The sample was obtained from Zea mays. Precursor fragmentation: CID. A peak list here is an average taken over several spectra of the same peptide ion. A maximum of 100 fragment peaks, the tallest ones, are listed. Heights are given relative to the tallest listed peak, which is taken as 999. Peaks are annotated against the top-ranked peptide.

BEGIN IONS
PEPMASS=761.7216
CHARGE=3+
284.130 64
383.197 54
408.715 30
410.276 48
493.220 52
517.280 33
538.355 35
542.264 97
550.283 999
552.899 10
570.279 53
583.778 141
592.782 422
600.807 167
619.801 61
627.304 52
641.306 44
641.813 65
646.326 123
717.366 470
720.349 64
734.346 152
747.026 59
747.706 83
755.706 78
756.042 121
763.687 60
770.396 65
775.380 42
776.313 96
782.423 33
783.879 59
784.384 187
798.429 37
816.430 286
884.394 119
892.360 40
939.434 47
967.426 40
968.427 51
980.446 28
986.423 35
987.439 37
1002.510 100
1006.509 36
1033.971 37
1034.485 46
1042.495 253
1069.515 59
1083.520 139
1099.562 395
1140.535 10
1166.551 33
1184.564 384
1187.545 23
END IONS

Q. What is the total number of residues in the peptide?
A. 20 residues long.

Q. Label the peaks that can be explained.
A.
* 550.283 = y9^2+
* 717.366 = y6
* 592.782 = b11^2+
* 1099.562 = y9
* 1184.564 = b11
* 816.430 = y7
* 1042.495 = y18^2+
* 600.807 = y10^2+
* 734.346 = b13^2+
* 583.778 = b11-H2O^2+
* 1083.520 = b10
* 646.326 = y5
* 756.042 = p-NH3^3+
* 1002.510 = y8
* 542.264 = b10^2+
* 755.706 = p-H2O^3+
* 641.813 = b12^2+ 13C
* 284.130 = int. PW
* 783.879 = b14^2+
* 383.197 = b7-NH3^2+
* 627.304 = y11-H2O^2+
* 410.276 = b4
* 1034.485 = y18-NH3^2+ 13C
* 641.306 = b12^2+
* 775.380 = b14-NH3^2+
* 1033.971 = y18-NH3^2+
* 798.429 = y7-H2O
* 538.355 = b5
* 782.423 = b7
* 1166.551 = b11-H2O
* 517.280 = y4
* 408.715 = y7^2+

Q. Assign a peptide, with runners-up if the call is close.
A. AKPLKDEDDATPWVAEIEQK [very high]

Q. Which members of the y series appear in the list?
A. y4, y5, y6, y7, y8, y9, y10 and y18.

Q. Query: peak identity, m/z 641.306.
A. It is b12^2+ at m/z 641.306: the first 12 residues (AKPLKDEDDATP), charge 2+.

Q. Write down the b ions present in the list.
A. b4, b5, b7, b10, b11, b12, b13 and b14.

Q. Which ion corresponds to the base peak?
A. The ion observed at m/z 550.283 is y9^2+. It represents the last 9 residues (PWVAEIEQK), charge 2+.